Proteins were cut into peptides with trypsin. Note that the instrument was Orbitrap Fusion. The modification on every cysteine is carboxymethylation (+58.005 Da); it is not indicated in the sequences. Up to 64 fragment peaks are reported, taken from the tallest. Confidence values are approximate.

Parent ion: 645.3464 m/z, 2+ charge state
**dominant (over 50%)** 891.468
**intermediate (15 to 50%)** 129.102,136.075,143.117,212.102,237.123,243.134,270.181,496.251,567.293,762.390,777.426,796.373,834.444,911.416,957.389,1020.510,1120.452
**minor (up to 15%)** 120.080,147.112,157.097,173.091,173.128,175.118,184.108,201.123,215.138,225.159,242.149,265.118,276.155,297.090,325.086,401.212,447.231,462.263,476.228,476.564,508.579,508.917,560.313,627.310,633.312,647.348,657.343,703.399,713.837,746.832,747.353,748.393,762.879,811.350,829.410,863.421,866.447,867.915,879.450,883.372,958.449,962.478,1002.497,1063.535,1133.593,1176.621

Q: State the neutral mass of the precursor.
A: Mass (neutral) 1288.678 Da, computed as (m/z − 1.00728) × 2.

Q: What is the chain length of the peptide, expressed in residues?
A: Length: 13 residues.

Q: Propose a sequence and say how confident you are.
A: GVLEGGPLAGTYR
Confidence: 0.99

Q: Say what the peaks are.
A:
- 175.118: y1
- 496.251: y4
- 567.293: y5
- 777.426: y7
- 834.444: y8
- 891.468: y9
- 1020.510: y10
- 1133.593: y11
- 157.097: b2
- 270.181: b3
- 1002.497: y10-H2O
- 129.102: a2
- 212.102: internal-GGP
- 215.138: internal-LE-CO
- 237.123: internal-TY-CO
- 242.149: internal-LAG
- 243.134: internal-LE
- 265.118: internal-TY
- 136.075: Y immonium

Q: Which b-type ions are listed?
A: b2 and b3.

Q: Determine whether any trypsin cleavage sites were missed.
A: There are none.

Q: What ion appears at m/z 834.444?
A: Assignment for m/z 834.444: y8, i.e. the last 8 residues (GPLAGTYR), charge 1+.